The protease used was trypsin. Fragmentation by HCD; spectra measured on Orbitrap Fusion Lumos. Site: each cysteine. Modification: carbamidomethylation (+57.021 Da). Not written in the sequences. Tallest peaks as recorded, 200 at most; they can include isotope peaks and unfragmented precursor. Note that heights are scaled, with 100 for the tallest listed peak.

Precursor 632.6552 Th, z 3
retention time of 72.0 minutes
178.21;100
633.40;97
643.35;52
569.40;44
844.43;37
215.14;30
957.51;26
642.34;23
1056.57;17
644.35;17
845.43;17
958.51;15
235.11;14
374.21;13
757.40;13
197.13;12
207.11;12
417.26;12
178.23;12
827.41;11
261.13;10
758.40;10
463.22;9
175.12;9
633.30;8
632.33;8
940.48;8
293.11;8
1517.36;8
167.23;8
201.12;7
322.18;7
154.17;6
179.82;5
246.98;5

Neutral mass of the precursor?
Computed: 1894.944 Da. Method: (m/z − 1.00728) × 3.

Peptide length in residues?
15 residues.

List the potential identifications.
1. EISFAYEVLSNPEK[GG]R - near certain, 99%

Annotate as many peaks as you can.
{"175.12": "y1", "201.12": "IS internal", "207.11": "SF-CO internal", "215.14": "a2", "235.11": "SF internal", "293.11": "YE internal", "322.18": "y4 2+", "417.26": "y2", "463.22": "AYEV internal", "643.35": "y4", "644.35": "y4 isotope", "757.40": "y5", "758.40": "y5 isotope", "827.41": "y13 2+", "844.43": "y6", "845.43": "y6 isotope", "940.48": "y7-NH3", "957.51": "y7", "958.51": "y7 isotope", "1056.57": "y8"}